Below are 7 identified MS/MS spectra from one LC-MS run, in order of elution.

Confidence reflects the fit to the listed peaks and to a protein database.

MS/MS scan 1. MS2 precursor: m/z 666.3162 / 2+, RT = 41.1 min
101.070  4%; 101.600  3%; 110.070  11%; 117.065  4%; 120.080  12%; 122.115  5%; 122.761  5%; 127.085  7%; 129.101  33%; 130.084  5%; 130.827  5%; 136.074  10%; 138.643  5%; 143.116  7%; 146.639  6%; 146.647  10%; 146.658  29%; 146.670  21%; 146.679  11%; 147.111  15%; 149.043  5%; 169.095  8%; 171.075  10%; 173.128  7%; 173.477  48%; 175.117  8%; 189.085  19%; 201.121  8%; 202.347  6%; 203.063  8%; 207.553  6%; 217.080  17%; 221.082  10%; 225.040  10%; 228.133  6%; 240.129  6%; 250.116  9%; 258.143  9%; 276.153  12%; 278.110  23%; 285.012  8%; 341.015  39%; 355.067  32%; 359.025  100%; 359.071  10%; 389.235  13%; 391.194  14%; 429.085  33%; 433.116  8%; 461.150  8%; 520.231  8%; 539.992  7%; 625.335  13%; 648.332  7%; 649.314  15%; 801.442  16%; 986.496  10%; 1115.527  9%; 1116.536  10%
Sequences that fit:
- SEEDFVHINNK - 90%
Explained peaks:
| m/z | ion |
|---|---|
| 110.070 | H immonium |
| 120.080 | F immonium |
| 129.101 | y1-H2O |
| 130.084 | y1-NH3 |
| 147.111 | y1 |
| 189.085 | a2 |
| 217.080 | b2 |
| 461.150 | b4 |
| 625.335 | y5 |
| 986.496 | y8 |
| 1115.527 | y9 |
| 1116.536 | y9 isotope |

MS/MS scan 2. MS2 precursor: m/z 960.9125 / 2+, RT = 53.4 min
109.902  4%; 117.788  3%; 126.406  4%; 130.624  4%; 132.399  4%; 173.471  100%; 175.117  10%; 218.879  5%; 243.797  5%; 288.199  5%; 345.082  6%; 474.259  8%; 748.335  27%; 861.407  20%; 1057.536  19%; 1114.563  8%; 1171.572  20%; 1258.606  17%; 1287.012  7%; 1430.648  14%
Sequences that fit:
- DSC[Carbamidomethyl]QGDSGGPVIC[Carbamidomethyl]NGELR - 99%
Explained peaks:
| m/z | ion |
|---|---|
| 175.117 | y1 |
| 288.199 | y2 |
| 345.082 | b3-H2O |
| 474.259 | y4 |
| 748.335 | y6 |
| 861.407 | y7 |
| 1057.536 | y9 |
| 1114.563 | y10 |
| 1171.572 | y11 |
| 1258.606 | y12 |
| 1430.648 | y14 |

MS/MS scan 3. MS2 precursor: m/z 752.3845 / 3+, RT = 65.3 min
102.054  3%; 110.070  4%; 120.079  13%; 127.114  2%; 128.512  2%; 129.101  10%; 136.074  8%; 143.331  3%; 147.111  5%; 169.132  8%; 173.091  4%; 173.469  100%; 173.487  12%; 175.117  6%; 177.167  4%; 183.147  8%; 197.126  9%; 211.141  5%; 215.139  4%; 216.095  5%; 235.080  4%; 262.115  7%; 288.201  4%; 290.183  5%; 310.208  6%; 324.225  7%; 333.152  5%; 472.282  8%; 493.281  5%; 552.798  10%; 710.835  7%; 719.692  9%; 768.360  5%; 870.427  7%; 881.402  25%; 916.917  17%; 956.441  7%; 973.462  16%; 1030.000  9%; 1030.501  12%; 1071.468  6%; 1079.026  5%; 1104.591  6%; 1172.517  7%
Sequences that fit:
- VPLLAPEDTREDLIENESSK - 90%
Explained peaks:
| m/z | ion |
|---|---|
| 102.054 | E immonium |
| 129.101 | y1-H2O |
| 147.111 | y1 |
| 169.132 | a2 |
| 197.126 | b2 |
| 310.208 | b3 |
| 324.225 | internal PLL |
| 710.835 | y12^2 |
| 768.360 | y13^2 |
| 881.402 | y15^2 |
| 916.917 | y16^2 |
| 973.462 | y17^2 |
| 1030.000 | y18^2 |
| 1030.501 | y18^2 isotope |

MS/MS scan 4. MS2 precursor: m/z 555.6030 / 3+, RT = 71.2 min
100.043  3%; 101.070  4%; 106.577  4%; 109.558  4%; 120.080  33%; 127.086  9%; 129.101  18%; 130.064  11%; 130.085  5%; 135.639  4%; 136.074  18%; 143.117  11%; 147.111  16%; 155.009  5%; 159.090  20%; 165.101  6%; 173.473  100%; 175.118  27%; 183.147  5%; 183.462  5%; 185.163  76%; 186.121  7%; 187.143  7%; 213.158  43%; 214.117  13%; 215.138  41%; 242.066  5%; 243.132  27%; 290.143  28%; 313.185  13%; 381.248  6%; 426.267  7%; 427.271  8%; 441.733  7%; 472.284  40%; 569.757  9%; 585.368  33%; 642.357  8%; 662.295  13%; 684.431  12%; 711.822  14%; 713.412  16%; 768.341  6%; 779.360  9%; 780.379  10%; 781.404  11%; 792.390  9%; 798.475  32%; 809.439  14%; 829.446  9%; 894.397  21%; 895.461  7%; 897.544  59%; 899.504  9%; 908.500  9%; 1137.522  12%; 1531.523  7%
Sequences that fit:
- LEVWDKDLNFDDR - 99%
Explained peaks:
| m/z | ion |
|---|---|
| 120.080 | F immonium |
| 159.090 | W immonium |
| 175.118 | y1 |
| 215.138 | a2 |
| 243.132 | b2 |
| 290.143 | y2 |
| 662.295 | y10^2 |
| 711.822 | y11^2 |
| 779.360 | y6 |
Probably mixed in: VIVNVLPSIR/2 at m/z 555.36, with b2 213.158, b4 426.267, y4 472.284, y5 585.368, y6 684.431, y7 798.475, y8 897.544

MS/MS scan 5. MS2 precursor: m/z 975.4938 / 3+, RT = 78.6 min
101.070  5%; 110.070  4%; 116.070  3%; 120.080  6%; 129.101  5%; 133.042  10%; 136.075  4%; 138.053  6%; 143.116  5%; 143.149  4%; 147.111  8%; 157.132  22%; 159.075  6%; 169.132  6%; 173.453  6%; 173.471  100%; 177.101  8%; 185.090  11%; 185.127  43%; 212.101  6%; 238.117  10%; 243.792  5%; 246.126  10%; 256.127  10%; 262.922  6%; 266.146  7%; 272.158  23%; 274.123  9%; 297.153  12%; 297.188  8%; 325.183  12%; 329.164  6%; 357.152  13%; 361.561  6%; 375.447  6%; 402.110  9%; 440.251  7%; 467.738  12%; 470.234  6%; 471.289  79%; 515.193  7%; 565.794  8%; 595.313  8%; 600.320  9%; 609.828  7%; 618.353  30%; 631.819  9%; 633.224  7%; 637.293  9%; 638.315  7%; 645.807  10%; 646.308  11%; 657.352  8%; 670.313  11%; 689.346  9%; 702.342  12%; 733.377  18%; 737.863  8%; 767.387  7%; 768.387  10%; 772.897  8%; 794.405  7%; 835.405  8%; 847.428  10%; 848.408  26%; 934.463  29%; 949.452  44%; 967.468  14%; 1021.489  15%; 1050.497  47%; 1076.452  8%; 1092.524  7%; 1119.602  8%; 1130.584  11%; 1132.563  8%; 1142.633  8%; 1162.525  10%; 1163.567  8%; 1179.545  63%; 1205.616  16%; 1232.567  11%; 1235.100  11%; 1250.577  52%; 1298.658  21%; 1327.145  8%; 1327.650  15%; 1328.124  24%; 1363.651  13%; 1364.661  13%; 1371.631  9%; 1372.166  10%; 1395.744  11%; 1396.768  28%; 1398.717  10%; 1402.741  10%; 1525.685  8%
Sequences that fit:
- LASPAQLNSHVSPVC[Carbamidomethyl]LAETTDDFPGGLK - 90%
Explained peaks:
| m/z | ion |
|---|---|
| 101.070 | Q immonium |
| 110.070 | H immonium |
| 120.080 | F immonium |
| 129.101 | y1-H2O |
| 133.042 | C(cam) immonium |
| 147.111 | y1 |
| 157.132 | a2 |
| 185.127 | b2 |
| 212.101 | internal PGG |
| 238.117 | internal ASP-H2O |
| 256.127 | internal ASP |
| 272.158 | b3 |
| 297.153 | internal PAQ |
| 325.183 | internal PGGL |
| 440.251 | b5 |
| 471.289 | y5 |
| 618.353 | y6 |
| 670.313 | internal PVC[Carbamidomethyl]LAE |
| 733.377 | y7 |
| 848.408 | y8 |
| 949.452 | y9 |
| 1050.497 | y10 |
| 1162.525 | y11-NH3 |
| 1179.545 | y11 |
| 1205.616 | b12 |
| 1232.567 | y12-H2O |
| 1250.577 | y12 |
| 1327.145 | y25^2 |
| 1327.650 | y25^2 isotope |
| 1363.651 | y13 |
| 1364.661 | y13 isotope |

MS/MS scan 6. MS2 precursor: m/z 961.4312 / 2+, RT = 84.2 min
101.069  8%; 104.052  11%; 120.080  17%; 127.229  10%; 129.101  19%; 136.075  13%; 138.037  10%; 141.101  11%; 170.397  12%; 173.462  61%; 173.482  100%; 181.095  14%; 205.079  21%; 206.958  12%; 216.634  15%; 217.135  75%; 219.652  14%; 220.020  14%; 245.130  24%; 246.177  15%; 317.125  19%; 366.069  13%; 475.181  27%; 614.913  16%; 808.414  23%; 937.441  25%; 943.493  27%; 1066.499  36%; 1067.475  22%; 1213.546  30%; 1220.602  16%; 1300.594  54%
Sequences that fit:
- MLDDFSFEEYNEGVVK - 90%
Explained peaks:
| m/z | ion |
|---|---|
| 104.052 | M immonium |
| 120.080 | F immonium |
| 129.101 | y1-H2O |
| 136.075 | Y immonium |
| 217.135 | a2 |
| 245.130 | b2 |
| 246.177 | y2 |
| 475.181 | b4 |
| 808.414 | y7 |
| 1066.499 | y9 |
| 1300.594 | y11 |

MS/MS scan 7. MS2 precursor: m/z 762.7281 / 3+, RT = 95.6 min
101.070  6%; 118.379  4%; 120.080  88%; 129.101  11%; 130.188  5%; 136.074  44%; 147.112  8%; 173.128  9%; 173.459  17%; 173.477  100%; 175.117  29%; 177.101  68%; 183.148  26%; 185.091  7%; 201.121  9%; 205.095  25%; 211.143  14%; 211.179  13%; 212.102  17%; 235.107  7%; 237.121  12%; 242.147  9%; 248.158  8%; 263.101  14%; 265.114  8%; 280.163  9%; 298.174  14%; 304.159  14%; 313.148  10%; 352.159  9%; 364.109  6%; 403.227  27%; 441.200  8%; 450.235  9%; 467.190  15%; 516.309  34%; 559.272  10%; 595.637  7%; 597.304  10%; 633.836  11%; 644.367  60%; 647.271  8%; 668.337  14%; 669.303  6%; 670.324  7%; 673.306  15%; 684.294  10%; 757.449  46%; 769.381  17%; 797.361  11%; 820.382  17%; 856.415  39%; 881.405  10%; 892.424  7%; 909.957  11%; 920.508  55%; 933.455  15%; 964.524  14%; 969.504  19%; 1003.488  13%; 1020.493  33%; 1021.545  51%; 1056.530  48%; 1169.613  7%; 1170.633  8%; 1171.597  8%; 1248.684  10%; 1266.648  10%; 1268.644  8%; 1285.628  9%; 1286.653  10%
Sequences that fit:
- SDDKNIFLSPISISTAFAMTK - 99%
Explained peaks:
| m/z | ion |
|---|---|
| 120.080 | F immonium |
| 129.101 | y1-H2O |
| 147.112 | y1 |
| 248.158 | y2 |
| 280.163 | internal LSP-H2O |
| 298.174 | internal LSP |
| 450.235 | y4 |
| 559.272 | b10^2 |
| 597.304 | y5 |
| 633.836 | y12^2 |
| 668.337 | y6 |
| 673.306 | b6 |
| 769.381 | y7 |
| 820.382 | b7 |
| 856.415 | y8 |
| 909.957 | b17-H2O^2 |
| 933.455 | b8 |
| 969.504 | y9 |
| 1020.493 | b9 |
| 1056.530 | y10 |
| 1169.613 | y11 |
Probably mixed in: GFFDPNTQENLTYLQLVER/3 at m/z 762.05, with y1 175.117, b2 205.095, y2 304.159, y3 403.227, b4 467.190, y4 516.309, y5 644.367, y6 757.449, y7 920.508, y10 1248.684

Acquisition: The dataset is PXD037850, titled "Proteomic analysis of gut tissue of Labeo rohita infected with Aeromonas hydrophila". Sample origin: Labeo rohita. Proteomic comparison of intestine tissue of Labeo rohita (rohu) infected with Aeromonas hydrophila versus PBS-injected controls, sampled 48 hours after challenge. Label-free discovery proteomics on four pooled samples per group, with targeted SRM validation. Sample details: material: intestine tissue; treatment: vehicle (PBS injection); time: 48 hours post infection. The protein sample was treated with trypsin for digestion. The fragmentation method was HCD, and the measurements were made on Orbitrap Fusion.